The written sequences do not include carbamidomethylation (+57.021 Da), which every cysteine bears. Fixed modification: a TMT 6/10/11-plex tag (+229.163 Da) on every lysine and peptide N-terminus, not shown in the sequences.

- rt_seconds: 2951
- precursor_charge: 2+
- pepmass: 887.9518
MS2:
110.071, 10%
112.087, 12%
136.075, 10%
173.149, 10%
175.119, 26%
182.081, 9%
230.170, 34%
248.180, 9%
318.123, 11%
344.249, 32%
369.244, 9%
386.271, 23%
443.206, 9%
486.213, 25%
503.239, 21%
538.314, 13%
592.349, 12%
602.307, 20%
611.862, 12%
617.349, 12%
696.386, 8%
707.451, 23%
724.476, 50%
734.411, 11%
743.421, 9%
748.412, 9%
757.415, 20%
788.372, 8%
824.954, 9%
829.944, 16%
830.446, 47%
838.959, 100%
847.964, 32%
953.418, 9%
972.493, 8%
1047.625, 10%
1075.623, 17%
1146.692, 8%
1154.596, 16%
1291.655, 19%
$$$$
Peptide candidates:
  RHS[Phospho]IAIGEVPACR (very high)
Calculated monoisotopic mass: 1773.8912 Da; Precursor mass error: -1.2 ppm; Cleavages seen: 6 of 12; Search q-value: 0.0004; Neutral mass: 1773.889 Da; Order not shown by the fragments: H2-I4, A5-I6, G7-E8, P10-C12
Matched peaks: [(838.959, "prec-H3PO4++"), (230.170, "intact tag"), (175.119, "y1+"), (486.213, "y4-NH3+"), (386.271, "b1+"), (503.239, "y4+"), (602.307, "y5+"), (1291.655, "y12-H3PO4+"), (1075.623, "b8-H3PO4+"), (1154.596, "y11-H3PO4+"), (538.314, "b8-H3PO4++"), (592.349, "b3-H3PO4+"), (112.087, "R-NH3 immonium"), (318.123, "y2-NH3+"), (110.071, "H immonium"), (972.493, "y9+"), (788.372, "y7+")]

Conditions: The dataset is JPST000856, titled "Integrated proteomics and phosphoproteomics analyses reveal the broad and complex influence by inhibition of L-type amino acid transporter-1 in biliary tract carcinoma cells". Organism: Homo sapiens. Experimental condition: strain: HuCCT1; material: biliary tract cancer cells; extract: IMAC phosphopeptide enrichment. The sample was digested using trypsin. Run on Q Exactive.